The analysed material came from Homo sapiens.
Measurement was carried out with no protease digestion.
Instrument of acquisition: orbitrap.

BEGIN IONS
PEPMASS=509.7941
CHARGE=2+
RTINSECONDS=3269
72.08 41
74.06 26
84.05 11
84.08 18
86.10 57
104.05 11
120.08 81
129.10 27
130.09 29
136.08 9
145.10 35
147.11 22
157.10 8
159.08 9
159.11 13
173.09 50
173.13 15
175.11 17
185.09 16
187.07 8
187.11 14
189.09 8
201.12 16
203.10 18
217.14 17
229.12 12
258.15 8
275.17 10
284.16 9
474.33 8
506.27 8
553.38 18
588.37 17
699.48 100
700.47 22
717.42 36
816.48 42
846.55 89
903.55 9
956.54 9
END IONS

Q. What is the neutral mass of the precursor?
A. It is 1017.574 Da, since (m/z − 1.00728) × 2 gives that value.

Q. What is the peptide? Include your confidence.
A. TTVESLIQK
Confidence in the match: high

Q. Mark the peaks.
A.
mz,ion
147.11,y1
275.17,y2
588.37,y5
717.42,y6
816.48,y7
203.10,b2
129.10,y1-H2O
130.09,y1-NH3
258.15,y2-NH3
185.09,b2-H2O
284.16,b3-H2O
74.06,a1
175.11,a2
72.08,imm(V)
84.05,imm(E-H2O)
84.08,imm(K-NH3)
86.10,imm(L/I)

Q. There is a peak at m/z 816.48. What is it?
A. That peak, m/z 816.48, is y7: the last 7 residues (VESLIQK), charge 1+.

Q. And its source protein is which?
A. F-BAR domain only protein 2 (FCHO2, Q0JRZ9), residues 245 to 253.